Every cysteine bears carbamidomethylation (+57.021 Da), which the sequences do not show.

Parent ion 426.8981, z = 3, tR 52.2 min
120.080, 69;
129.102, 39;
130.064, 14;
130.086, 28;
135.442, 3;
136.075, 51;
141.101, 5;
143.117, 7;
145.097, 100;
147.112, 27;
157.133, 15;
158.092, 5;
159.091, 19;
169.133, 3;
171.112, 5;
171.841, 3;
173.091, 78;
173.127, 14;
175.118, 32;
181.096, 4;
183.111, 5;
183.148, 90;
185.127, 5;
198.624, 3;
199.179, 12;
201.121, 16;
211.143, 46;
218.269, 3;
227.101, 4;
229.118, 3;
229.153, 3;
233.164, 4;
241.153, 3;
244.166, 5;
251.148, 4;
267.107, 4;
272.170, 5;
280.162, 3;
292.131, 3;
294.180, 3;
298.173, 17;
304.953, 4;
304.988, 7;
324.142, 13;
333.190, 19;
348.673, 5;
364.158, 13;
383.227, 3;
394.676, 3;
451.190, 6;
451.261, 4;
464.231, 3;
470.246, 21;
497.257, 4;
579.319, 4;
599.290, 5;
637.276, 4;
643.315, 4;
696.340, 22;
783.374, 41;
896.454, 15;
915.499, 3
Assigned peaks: 147.112 y1 +K | 333.190 y2 +W | 470.246 y3 +H | 599.290 y4 +E | 696.340 y5 +P | 348.673 y5^2 | 783.374 y6 +S | 896.454 y7 +L | 497.257 y8^2 +P | 173.091 b2 +TA | 383.227 b4 +LP | 129.102 y1-18 | 130.086 y1-17 | 145.097 a2 | 157.133 internal AL-28 | 173.127 internal LS-28 | 183.111 internal LS-18 | 183.148 internal LP-28 | 185.127 internal AL | 201.121 internal LS | 211.143 internal LP | 227.101 internal PE | 267.107 internal EH | 280.162 internal PLS-18 | 298.173 internal PLS | 324.142 internal HW | 364.158 internal PEH | 451.190 internal SPEH | 159.091 Imm-W
Peptide call: TALPLSPEHWK
Reliability: almost certain, 99%
Close rivals: none in contention
Modified residues: none; Molecular formula: C60H91N15O16; Error: -3.4 ppm; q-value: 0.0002; Source protein: Chromosome alignment-maintaining phosphoprotein 1 (Champ1, Q8K327); Position in protein: 389-399; Observed mass: 1277.672 Da

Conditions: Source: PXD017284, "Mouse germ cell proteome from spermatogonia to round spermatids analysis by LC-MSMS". Biological source: Mus musculus. Sample details: material: male germ cells; fraction: fraction 4. The protease used was trypsin. MS2 spectra: HCD, acquired on Q Exactive HF.